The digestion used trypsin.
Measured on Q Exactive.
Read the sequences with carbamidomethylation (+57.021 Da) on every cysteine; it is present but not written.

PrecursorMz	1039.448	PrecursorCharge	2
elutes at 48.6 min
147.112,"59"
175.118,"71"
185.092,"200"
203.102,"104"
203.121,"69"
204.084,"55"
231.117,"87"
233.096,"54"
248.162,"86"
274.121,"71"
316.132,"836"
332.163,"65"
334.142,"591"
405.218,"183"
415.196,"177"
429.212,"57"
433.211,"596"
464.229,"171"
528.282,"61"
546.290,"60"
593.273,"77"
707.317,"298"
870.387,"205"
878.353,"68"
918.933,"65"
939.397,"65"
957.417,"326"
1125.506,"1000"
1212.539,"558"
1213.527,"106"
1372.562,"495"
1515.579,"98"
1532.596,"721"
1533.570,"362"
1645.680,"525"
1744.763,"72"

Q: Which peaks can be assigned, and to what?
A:
y1 +K 147.11
y2 +T 248.16
y4 +SE 464.23
y5 +E 593.27
y6 +N 707.32
y7 +Y 870.39
y8 +S 957.42
y10 +PA 1125.51
y11 +S 1212.54
y12 +C 1372.56
y13 +C 1532.60
y14 +I 1645.68
y15 +V 1744.76
b2 +TT 203.10
b3 +M 334.14
b4 +V 433.21
b5 +I 546.29
y8-H2O 939.40
y13-NH3 1515.58
b2-H2O 185.09
b3-H2O 316.13
b4-H2O 415.20
b5-H2O 528.28
a4 405.22
internal-MV-CO 203.12
internal-MV 231.12
internal-TM 233.10
internal-IC 274.12
internal-TMV 332.16

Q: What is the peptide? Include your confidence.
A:
#1 TTMVICCSPASYNESETK [0.99]